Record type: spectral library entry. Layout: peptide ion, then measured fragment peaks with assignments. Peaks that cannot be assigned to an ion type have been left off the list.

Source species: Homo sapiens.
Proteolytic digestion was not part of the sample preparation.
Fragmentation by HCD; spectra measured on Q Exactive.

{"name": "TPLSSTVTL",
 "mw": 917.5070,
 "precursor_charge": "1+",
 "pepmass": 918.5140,
 "peaks": [[171.113, 15, "a2"], [199.108, 20, "b2"], [201.123, 11, "internal LS"], [211.144, 14, "internal PL"], [233.149, 12, "y2"], [280.165, 11, "internal PLS-H2O"], [298.176, 26, "internal PLS"], [312.191, 35, "b3"], [375.187, 10, "internal SSTV"], [381.213, 19, "b4-H2O"], [385.208, 10, "internal PLSS"], [399.223, 52, "b4"], [468.245, 56, "b5-H2O"], [486.255, 27, "b5"], [569.292, 100, "b6-H2O"], [585.323, 14, "internal PLSSTV"], [587.303, 37, "b6"], [658.376, 23, "a7"], [668.360, 91, "b7-H2O"], [686.371, 46, "b7"], [769.409, 28, "b8-H2O"], [787.418, 21, "b8"], [817.466, 9, "y8"], [900.503, 14, "parent-H2O"]]}
Estimated confidence: 99%

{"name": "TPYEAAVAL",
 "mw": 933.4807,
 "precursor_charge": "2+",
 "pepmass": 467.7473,
 "peaks": [[132.102, 100, "y1"], [136.075, 15, "imm(Y)"], [171.112, 5, "a2"], [203.139, 33, "y2"], [362.171, 4, "b3"], [390.165, 11, "internal PYE"], [461.203, 10, "internal PYEA"], [491.214, 8, "b4"], [532.240, 10, "internal PYEAA"], [544.237, 5, "b5-H2O"], [562.251, 11, "b5"], [605.292, 7, "a6"], [615.277, 15, "b6-H2O"], [633.286, 31, "b6"], [714.343, 5, "b7-H2O"], [732.353, 13, "b7"]]}
Estimated confidence: 99%

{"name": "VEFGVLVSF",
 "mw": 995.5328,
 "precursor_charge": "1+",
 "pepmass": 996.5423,
 "peaks": [[120.081, 100, "imm(F)"], [201.124, 15, "a2"], [229.118, 37, "b2"], [253.118, 23, "y2"], [270.181, 31, "internal GVL"], [304.166, 47, "internal FGV"], [334.140, 15, "internal EFG"], [369.250, 20, "internal GVLV"], [405.213, 20, "a4"], [415.197, 34, "b4-H2O"], [417.250, 33, "internal FGVL"], [433.208, 76, "b4"], [504.282, 38, "a5"], [532.277, 63, "b5"], [617.366, 34, "a6"], [627.352, 13, "b6-H2O"], [645.361, 64, "b6"]]}
Estimated confidence: 99%

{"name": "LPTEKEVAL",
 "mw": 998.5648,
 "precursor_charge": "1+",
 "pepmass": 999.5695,
 "peaks": [[183.149, 5, "a2"], [211.144, 7, "b2"], [240.134, 7, "internal EK-H2O"], [258.145, 4, "internal EK"], [310.139, 3, "internal PTE-H2O"], [312.191, 5, "b3"], [328.150, 7, "internal PTE"], [357.212, 3, "internal KEV"], [413.239, 4, "y4-H2O"], [423.223, 4, "b4-H2O"], [428.249, 3, "internal KEVA"], [441.234, 16, "b4"], [456.244, 18, "internal PTEK"], [486.255, 2, "internal EKEV"], [488.234, 3, "internal TEKE"], [551.319, 2, "b5-H2O"], [559.345, 14, "y5"], [569.329, 38, "b5"], [585.287, 8, "internal PTEKE"], [670.376, 8, "y6-H2O"], [680.360, 30, "b6-H2O"], [684.355, 14, "internal PTEKEV"], [688.386, 6, "y6"], [698.371, 62, "b6"], [769.447, 19, "a7"], [779.429, 8, "b7-H2O"], [789.435, 3, "y7"], [797.439, 100, "b7"], [840.481, 7, "a8"], [850.466, 6, "b8-H2O"], [868.476, 77, "b8"], [886.487, 12, "y8"], [981.560, 21, "parent-H2O"]]}
Estimated confidence: 99%

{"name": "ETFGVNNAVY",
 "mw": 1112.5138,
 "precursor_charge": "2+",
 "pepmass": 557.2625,
 "peaks": [[120.081, 34, "imm(F)"], [136.075, 58, "imm(Y)"], [182.081, 100, "y1"], [213.087, 7, "b2-H2O"], [229.093, 14, "internal NN"], [281.150, 13, "y2"], [300.130, 16, "internal NNA"], [360.154, 7, "b3-H2O"], [417.176, 11, "b4-H2O"], [516.245, 10, "b5-H2O"], [534.254, 7, "b5"], [648.297, 8, "b6"], [744.330, 13, "b7-H2O"], [762.341, 16, "b7"], [815.368, 17, "b8-H2O"], [833.378, 13, "b8"]]}
Estimated confidence: 99%